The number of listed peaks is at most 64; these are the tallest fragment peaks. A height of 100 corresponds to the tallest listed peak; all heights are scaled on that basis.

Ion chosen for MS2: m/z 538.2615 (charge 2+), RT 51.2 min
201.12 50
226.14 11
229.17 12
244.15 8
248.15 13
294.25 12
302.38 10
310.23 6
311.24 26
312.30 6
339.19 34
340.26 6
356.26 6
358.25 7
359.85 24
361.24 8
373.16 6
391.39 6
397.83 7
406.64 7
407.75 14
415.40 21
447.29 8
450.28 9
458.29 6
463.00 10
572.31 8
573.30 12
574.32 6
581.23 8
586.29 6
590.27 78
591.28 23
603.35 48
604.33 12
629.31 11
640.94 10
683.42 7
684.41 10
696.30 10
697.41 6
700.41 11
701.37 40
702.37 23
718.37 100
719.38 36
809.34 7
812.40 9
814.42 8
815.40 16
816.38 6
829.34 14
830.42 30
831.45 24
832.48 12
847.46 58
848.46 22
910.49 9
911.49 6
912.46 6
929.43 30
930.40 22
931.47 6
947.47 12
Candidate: DIEDRWNK - 0.99
Mods: none
Elemental formula: C46H70N14O16
Calculated mass: 1074.5094 Da
Error: -0.9 ppm
Matched intensity: 55%
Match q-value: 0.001
Protein match: Putative sporulation protein R (Bd0231, Q6MR68)
Protein positions: 322-329
Order not fixed by the main ion series: D1-I2
Identified fragments:
a_2	201.12
b_2	229.17
y_2-NH3	244.15
y_4++	302.38
b_3	358.25
y_5++	359.85
y_3	447.29
y_4-NH3	586.29
y_4	603.35
y_4 isotope	604.33
b_5	629.31
y_5-H2O	700.41
y_5-NH3	701.37
y_5-NH3 isotope	702.37
y_5	718.37
y_5 isotope	719.38
b_6	815.40
b_6 isotope	816.38
y_6-NH3	830.42
y_6	847.46
y_6 isotope	848.46
b_7-NH3	912.46
b_7	929.43
b_7 isotope	930.40

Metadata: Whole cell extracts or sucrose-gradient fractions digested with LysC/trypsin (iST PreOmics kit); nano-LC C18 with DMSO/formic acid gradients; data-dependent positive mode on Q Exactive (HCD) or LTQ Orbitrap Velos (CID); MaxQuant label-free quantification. The sample: organism: Bdellovibrio bacteriovorus; material: cells; extract: sucrose gradient top fraction (soluble cytosolic proteins); method: LTQ Orbitrap Velos, CID, 120 min stepped gradient. Enzymatic digestion was performed using trypsin. Frag. method: CID. Low-resolution MS/MS; allow 0.5 m/z on fragment masses.